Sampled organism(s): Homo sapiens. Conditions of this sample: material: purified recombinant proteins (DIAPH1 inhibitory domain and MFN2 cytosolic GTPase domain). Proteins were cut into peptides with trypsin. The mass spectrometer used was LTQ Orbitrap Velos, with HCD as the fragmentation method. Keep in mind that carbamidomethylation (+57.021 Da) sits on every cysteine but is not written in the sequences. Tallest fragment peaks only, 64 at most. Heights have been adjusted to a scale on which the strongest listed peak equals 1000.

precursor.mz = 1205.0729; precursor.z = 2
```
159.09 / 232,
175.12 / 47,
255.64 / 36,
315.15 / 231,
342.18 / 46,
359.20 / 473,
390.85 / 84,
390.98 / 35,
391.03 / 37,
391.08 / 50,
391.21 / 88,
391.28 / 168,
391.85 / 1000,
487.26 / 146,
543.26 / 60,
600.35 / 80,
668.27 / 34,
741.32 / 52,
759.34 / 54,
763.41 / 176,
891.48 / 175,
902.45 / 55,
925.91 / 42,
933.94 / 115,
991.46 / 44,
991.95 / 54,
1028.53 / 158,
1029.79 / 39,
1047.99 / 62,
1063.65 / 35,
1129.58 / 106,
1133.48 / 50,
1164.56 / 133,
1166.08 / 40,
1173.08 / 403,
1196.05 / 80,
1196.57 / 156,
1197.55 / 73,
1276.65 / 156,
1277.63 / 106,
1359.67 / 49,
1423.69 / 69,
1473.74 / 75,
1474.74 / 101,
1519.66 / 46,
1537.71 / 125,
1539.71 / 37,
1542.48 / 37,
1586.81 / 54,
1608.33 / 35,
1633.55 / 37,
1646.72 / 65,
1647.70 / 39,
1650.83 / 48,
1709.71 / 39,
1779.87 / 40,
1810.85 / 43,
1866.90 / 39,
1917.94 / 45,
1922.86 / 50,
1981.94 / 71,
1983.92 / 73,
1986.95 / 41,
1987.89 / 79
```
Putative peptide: AGWLDSELNM(ox)FTHQYLQPSR
Estimated probability: 0.99
Formula: C107H157N29O33S; Precursor mass error: +3.9 ppm; Matched intensity: 56%; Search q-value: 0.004; From protein: Mitofusin-2 (MFN2, O95140); Position in protein: 738-757; Taxon: Homo sapiens; Observed mass: 2408.131 Da; Residues the ladder does not order: A1-W3, P18-S19
Peak annotations: 175.12 -> y1+, 359.20 -> y3+, 487.26 -> y4+, 600.35 -> y5+, 763.41 -> y6+, 891.48 -> y7+, 1028.53 -> y8+, 1129.58 -> y9+, 1276.65 -> y10+, 1423.69 -> y11+, 1537.71 -> y12+, 1650.83 -> y13+, 1779.87 -> y14+, 1866.90 -> y15+, 933.94 -> y15++, 1981.94 -> y16+, 991.46 -> y16++, 1047.99 -> y17++, 315.15 -> b3+, 543.26 -> b5+, 759.34 -> b7+, 1133.48 -> b10+, 1646.72 -> b14+, 1922.86 -> b16+, 342.18 -> y3-NH3+, 1586.81 -> y13-CH4SO+, 741.32 -> b7-H2O+, 1173.08 -> p-CH4SO++, 1196.05 -> p-H2O++, 1196.57 -> p-NH3++, 159.09 -> imm(W)